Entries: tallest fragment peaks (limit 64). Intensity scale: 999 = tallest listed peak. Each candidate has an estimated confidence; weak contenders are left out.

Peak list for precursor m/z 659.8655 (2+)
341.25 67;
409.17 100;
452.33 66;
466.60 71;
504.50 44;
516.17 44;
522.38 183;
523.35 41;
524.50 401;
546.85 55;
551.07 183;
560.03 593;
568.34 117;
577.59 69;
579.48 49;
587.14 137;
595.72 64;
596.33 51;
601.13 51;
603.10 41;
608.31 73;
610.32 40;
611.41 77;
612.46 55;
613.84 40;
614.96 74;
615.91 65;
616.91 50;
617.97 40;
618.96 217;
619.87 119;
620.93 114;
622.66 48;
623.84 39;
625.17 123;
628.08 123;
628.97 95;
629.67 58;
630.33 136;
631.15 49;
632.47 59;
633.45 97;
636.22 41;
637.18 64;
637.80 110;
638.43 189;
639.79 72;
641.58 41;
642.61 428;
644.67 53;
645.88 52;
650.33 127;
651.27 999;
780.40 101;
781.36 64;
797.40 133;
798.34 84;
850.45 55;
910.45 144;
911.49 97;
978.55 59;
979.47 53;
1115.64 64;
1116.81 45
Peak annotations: 341.25: y2 +H[+57.0215]K, 568.34: y4 +VQ, 797.40: y6 +QT, 910.45: y7 +I, 524.50: y8(2+) +H, 560.03: y9(2+) +A, 409.17: b4, 522.38: b5 +I, 650.33: b6 +Q, 850.45: b8 +TV, 978.55: b9 +Q, 780.40: y6-17, 651.27: precursor-18(2+), 523.35: b5 iso1, 781.36: y6-17 iso1, 798.34: y6 iso1, 911.49: y7 iso1
Proposed sequence: TVAHIQTVQH[+57.0215]K (medium); TVAHIQTVQHK[+57.0215] (very low)
Observed mass: 1317.716 Da

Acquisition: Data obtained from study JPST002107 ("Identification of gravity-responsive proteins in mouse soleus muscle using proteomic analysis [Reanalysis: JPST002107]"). The sample under study is from Mus musculus. Sample conditions: strain: C57BL/6J; material: soleus muscle; treatment: hypergravity. Proteolysis: trypsin. Mass spectrometer: LTQ Orbitrap Elite. Fragments were measured at unit resolution, so match them within 0.5 m/z.